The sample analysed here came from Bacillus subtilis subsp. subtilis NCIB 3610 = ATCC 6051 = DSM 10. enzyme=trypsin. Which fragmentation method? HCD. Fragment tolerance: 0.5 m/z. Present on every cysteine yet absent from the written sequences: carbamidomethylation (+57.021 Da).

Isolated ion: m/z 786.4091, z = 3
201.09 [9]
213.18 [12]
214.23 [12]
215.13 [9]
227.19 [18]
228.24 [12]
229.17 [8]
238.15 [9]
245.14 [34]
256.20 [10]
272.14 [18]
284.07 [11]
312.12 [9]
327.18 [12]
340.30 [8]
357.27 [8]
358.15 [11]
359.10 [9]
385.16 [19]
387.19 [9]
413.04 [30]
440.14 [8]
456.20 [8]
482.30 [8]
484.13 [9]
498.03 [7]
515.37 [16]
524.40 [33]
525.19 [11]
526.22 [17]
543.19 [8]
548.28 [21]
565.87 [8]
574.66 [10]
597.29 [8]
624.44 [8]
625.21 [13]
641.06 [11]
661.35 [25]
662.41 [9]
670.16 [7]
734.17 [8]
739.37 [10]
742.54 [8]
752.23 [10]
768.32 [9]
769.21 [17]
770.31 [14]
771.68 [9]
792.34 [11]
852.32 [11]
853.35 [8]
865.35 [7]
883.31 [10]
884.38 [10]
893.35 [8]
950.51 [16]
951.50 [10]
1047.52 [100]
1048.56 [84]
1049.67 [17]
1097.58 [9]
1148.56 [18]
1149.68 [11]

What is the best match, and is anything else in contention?
EDLPDAEIVNLTPGTMLYLPR - high

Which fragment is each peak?
b2 at 245.14, y2 at 272.14, b3 at 358.15, y3 at 385.16, y9²⁺ at 524.40, y4 at 548.28, y10-H2O²⁺ at 565.87, y10²⁺ at 574.66, y5 at 661.35, y5 M+1 at 662.41, b7-H2O at 752.23, y6 at 792.34, b8-H2O at 865.35, b8 at 883.31, y7 at 893.35, y8 at 950.51, y8 M+1 at 951.50, y9 at 1047.52, y9 M+1 at 1048.56, y10 at 1148.56, y10 M+1 at 1149.68

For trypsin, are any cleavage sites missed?
No.

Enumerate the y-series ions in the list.
y2, y3, y4, y5, y6, y7, y8, y9 and y10.